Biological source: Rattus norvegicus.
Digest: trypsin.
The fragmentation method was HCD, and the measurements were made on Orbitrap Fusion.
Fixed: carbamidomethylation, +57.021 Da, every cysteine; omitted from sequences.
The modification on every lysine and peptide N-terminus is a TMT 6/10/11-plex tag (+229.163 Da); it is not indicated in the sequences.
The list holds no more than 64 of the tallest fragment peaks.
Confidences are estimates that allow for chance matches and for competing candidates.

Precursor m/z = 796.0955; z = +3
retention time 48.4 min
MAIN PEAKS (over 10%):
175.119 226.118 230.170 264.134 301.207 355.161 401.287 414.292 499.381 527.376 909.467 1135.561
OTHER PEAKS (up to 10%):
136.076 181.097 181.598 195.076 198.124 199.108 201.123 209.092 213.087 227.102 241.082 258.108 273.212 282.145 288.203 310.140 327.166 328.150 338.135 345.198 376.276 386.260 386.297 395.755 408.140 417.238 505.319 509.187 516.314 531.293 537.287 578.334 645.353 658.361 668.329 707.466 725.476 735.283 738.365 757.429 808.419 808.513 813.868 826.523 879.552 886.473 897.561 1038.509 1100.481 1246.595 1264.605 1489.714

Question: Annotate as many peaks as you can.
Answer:
- 175.119: y1
- 288.203: y2
- 401.287: y3
- 516.314: y4
- 645.353: y5
- 808.419: y6
- 909.467: y7
- 1038.509: y8
- 1135.561: y9
- 1264.605: y10
- 1489.714: y12
- 301.207: b1
- 414.292: b2
- 527.376: b3
- 725.476: b5
- 826.523: b6
- 897.561: b7
- 1246.595: y10-18
- 707.466: b5-18
- 808.513: b6-18
- 879.552: b7-18
- 273.212: a1
- 386.297: a2
- 499.381: a3
- 181.097: internal PT-18
- 198.124: internal PQ-28
- 199.108: internal PT
- 209.092: internal EP-18
- 226.118: internal PQ
- 227.102: internal EP
- 258.108: internal QE
- 310.140: internal PET-18
- 328.150: internal PET
- 355.161: internal PQE
- 408.140: internal YED
- 509.187: internal TYED
- 735.283: internal PETYED
- 136.076: immonium Y
- 230.170: tag ion

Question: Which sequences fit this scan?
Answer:
1. ALIPTTAPQEPETYEDIIR, probability 0.99

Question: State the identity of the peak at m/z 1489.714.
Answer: Assignment for m/z 1489.714: y12, i.e. the last 12 residues (PQEPETYEDIIR), charge 1+.

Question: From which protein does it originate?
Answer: Aromatic-L-amino-acid decarboxylase (Ddc, P14173), residues 40 to 58; number of other genes with the same peptide: 1.

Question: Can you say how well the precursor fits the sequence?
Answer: The expected m/z is 796.0950, making the error +0.7 ppm.